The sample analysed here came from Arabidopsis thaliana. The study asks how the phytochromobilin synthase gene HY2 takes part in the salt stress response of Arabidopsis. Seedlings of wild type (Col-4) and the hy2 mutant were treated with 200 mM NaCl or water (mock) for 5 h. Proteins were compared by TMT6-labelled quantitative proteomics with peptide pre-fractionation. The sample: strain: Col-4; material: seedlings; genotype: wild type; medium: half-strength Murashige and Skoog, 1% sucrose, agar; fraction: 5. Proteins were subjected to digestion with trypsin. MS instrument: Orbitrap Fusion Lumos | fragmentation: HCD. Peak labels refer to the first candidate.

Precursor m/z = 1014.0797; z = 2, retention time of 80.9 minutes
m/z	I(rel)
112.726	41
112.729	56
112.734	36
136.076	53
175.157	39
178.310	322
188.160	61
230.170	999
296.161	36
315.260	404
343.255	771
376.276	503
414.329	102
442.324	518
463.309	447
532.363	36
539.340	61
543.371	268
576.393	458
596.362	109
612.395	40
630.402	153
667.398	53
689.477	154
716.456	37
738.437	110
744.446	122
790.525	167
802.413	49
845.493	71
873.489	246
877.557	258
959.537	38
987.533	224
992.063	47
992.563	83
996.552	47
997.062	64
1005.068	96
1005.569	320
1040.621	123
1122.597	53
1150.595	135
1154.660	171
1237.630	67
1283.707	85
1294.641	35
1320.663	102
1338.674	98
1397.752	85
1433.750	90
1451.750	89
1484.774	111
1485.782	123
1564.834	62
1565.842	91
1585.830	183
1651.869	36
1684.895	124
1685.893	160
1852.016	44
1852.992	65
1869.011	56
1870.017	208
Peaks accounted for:
  136.076 immonium Y
  230.170 whole tag
  315.260 a1
  343.255 b1
  376.276 y1
  414.329 a2
  442.324 b2
  463.309 y2
  543.371 b3
  576.393 y3
  612.395 b4-H2O
  630.402 b4
  689.477 y4
  716.456 a5
  744.446 b5
  790.525 y5
  845.493 a6
  873.489 b6
  877.557 y6
  959.537 a7
  987.533 b7
  1005.068 prec-H2O^2
  1005.569 prec-NH3^2
  1040.621 y7
  1122.597 a8
  1150.595 b8
  1154.660 y8
  1237.630 b9
  1283.707 y9
  1320.663 b10-H2O
  1338.674 b10
  1397.752 y10
  1433.750 b11-H2O
  1451.750 b11
  1484.774 y11
  1485.782 y11 13C
  1564.834 b12
  1565.842 b12 13C
  1585.830 y12
  1651.869 b13
  1684.895 y13
  1685.893 y13 13C
Top hit: [TMT6plex]-IVTSNENYSTILSK[TMT6plex]
Confidence: secure
Mods: a TMT 6/10/11-plex tag on the N-terminus and a TMT 6/10/11-plex tag on K14 | Chemical formula: C84[13C]8H153N19[15N]2O29 | Monoisotopic mass: 2026.1352 Da | Error: +4.7 ppm | Explained intensity: 84% | Backbone bonds with an ion: 13 of 13 | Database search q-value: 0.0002